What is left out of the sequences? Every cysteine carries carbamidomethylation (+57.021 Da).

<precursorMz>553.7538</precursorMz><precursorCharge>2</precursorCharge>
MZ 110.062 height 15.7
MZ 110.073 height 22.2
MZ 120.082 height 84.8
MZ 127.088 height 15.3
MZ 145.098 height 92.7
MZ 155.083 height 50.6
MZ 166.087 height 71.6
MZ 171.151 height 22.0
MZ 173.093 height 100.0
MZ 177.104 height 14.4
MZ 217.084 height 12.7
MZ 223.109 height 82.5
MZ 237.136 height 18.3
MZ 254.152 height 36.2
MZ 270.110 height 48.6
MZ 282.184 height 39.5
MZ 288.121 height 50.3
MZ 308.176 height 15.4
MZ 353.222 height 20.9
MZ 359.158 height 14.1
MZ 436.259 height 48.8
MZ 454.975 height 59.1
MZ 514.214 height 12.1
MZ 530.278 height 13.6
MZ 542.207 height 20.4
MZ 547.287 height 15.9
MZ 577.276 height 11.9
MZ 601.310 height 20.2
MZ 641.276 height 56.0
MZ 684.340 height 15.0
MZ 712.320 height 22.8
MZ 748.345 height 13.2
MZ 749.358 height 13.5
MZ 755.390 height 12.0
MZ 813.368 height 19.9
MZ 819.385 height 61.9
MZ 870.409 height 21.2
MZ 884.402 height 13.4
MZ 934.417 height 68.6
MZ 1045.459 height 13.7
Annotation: 166.09 = y1+; 223.11 = y2+; 530.28 = y5+; 601.31 = y6+; 748.35 = y7+; 819.39 = y8+; 934.42 = y9+; 173.09 = b2+; 288.12 = b3+; 359.16 = b4+; 813.37 = b8+; 884.40 = b9+; 755.39 = y8-CH4SO+; 155.08 = b2-H2O+; 270.11 = b3-H2O+; 749.36 = b8-CH4SO+; 145.10 = a2+; 217.08 = internal-TD; 237.14 = internal-HV; 110.07 = immonium H; 120.08 = immonium F
Proposed sequence: ATDAM(+15.99)AHVAGF, probability 99%
PTMs: oxidation on M5
Elemental formula: C47H71N13O16S
Intensity explained: 65%
Measured neutral mass: 1105.493 Da
Residues whose order the peaks leave open: A1-T2, H7-V8

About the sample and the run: Sample from Homo sapiens. Fragmentation was done with HCD.